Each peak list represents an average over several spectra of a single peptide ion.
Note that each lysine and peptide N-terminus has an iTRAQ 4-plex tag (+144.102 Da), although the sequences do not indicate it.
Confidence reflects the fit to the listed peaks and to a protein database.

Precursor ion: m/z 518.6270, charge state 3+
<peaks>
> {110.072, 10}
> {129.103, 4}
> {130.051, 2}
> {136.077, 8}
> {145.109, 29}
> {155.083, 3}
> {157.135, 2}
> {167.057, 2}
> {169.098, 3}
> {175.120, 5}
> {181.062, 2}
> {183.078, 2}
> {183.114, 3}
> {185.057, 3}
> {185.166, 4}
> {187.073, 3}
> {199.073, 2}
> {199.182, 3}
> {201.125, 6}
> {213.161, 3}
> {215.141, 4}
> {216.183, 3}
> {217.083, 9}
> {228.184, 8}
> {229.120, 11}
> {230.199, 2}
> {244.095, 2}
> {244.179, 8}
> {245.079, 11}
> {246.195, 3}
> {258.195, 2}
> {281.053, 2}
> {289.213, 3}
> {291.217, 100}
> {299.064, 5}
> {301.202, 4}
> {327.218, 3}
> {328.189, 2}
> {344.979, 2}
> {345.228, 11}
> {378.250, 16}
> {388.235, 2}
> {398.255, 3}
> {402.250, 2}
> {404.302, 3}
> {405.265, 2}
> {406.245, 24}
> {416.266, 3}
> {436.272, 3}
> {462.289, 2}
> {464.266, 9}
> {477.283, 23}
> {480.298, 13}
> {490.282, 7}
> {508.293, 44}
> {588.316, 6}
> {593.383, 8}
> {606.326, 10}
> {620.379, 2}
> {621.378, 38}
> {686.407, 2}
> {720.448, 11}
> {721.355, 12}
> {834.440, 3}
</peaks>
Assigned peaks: y1 +K = 291.217, y2 +D = 406.245, y3 +A = 477.283, y4 +E = 606.326, y5 +D = 721.355, y6 +L = 834.440, b1 +V = 244.179, b2 +T = 345.228, b3 +Y = 508.293, b4 +L = 621.378, b5 +V = 720.448, y2-H2O = 388.235, y4-H2O = 588.316, b2-H2O = 327.218, b3-H2O = 490.282, a1 = 216.183, a3 = 480.298, a4 = 593.383, internal LV-CO = 185.166, internal AD = 187.073, internal LD-CO = 201.125, internal LV = 213.161, internal DE-CO = 217.083, internal LD = 229.120, internal DE = 245.079, internal VLD = 328.189, immonium Y = 136.077, tag ion = 145.109
Sequence: VTYLVLDEADK (almost certain)
Modifications: only the fixed ones; Monoisotopic mass: 1552.8592 Da; Intensity explained: 76%; Residues the ladder does not order: none

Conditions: The sample is from Plasmodium falciparum. Fragmentation technique: HCD.